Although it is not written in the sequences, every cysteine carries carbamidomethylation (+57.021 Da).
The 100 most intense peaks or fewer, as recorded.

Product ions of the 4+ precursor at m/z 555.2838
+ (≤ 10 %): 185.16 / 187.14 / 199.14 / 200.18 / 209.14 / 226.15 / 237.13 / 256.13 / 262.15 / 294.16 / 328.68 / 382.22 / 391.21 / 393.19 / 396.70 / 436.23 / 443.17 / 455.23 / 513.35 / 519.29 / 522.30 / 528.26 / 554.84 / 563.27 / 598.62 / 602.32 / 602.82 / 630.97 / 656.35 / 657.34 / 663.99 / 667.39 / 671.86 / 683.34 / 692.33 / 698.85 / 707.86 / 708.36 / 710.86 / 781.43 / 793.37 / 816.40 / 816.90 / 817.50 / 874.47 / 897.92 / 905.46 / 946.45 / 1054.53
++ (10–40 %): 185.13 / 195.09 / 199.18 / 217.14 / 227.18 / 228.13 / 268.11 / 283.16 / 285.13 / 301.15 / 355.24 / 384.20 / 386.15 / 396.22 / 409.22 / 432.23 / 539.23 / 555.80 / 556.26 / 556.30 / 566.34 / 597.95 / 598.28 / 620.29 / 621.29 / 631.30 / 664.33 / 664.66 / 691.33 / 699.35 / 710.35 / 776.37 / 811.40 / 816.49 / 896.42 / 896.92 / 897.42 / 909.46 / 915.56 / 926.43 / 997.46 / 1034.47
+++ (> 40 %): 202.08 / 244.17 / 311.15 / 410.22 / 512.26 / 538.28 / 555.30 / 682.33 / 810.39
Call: VRVPGGTNTGDKMTLAGMGMPK
Est. probability: 99%
Modified residues: none
Elemental formula: C92H160N28O29S3
Precursor error: -0.3 ppm
Backbone bonds with an ion: 12 of 21
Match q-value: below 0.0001
Protein match: DnaJ homolog 1, mitochondrial (CTHT_0030270, G0S3Q7)
Residues: 361-382
Measured neutral mass: 2217.106 Da
Explained peaks:
  244.17 y2
  620.29 y6
  691.33 y7
  432.23 y4
  631.30 y12-H2O^2
  566.34 b6
  355.24 b3
  699.35 b14-H2O^2 iso1
  776.37 y15^2
  621.29 y6 iso1
  698.85 b14-H2O^2
  1054.53 b11
  707.86 b14^2
  708.36 b14^2 iso1
  226.15 y2-H2O
  657.34 b13^2
  563.27 y5
  692.33 y7 iso1
  905.46 y9
  781.43 b8
  667.39 b7
Apparently also in the isolation window: SNVQCLFSR [z=2] - b2 202.08, y2 262.15, b3 301.15, y3 409.22, y4 522.30, y5 682.33, y6 810.39, y7 909.46

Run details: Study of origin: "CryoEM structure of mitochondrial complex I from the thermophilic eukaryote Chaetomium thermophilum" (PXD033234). This one is from Thermochaetoides thermophila. Experimental condition: material: purified mitochondrial complex I. Proteins were proteolysed with trypsin. Measured on Orbitrap Fusion Lumos (HCD).